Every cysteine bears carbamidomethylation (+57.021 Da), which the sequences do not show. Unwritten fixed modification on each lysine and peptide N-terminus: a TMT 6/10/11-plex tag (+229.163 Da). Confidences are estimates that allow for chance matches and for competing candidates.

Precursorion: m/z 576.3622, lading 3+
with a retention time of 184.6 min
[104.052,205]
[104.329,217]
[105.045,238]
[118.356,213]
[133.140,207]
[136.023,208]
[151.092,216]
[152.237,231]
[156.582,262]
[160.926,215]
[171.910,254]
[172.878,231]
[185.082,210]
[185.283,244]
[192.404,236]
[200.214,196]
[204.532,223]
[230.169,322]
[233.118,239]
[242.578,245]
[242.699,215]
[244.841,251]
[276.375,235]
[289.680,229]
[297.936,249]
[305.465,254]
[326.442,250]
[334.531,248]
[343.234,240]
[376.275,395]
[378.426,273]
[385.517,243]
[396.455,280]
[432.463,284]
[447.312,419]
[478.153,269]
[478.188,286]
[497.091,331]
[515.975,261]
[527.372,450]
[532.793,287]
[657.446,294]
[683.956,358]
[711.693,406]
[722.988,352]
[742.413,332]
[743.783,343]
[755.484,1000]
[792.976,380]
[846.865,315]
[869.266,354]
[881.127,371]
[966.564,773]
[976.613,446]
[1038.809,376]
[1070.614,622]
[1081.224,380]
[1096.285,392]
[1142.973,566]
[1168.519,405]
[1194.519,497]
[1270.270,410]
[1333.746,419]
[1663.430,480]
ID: IIAIDVTDPLAK
Match confidence: highly likely, 90%
Mods: only the fixed ones | Chemical formula: C74[13C]8H141N15[15N]2O22 | Matched intensity: 17% | Backbone bonds with an ion: 5 of 11 | Protein's organism: Mytilus galloprovincialis | Neutral mass: 1726.065 Da | Order not shown by the fragments: I1-A3, I4-D5, V6-D8, P9-L10
Peak annotations:
230.169 cleaved tag
376.275 y1
447.312 y2
527.372 b3
657.446 y4
755.484 b5
1070.614 b8

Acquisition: Taxonomy: Mytilus galloprovincialis. Conditions of this sample: run type: fraction series; material: gills; mixed conditions: control, solvent control (acetone) and TDCPP 10 µg/L at 7 and 28 days; extract: high pH reversed-phase peptide fraction; fraction: fraction 5. Enzyme: trypsin. Note that the instrument was LTQ Orbitrap Elite.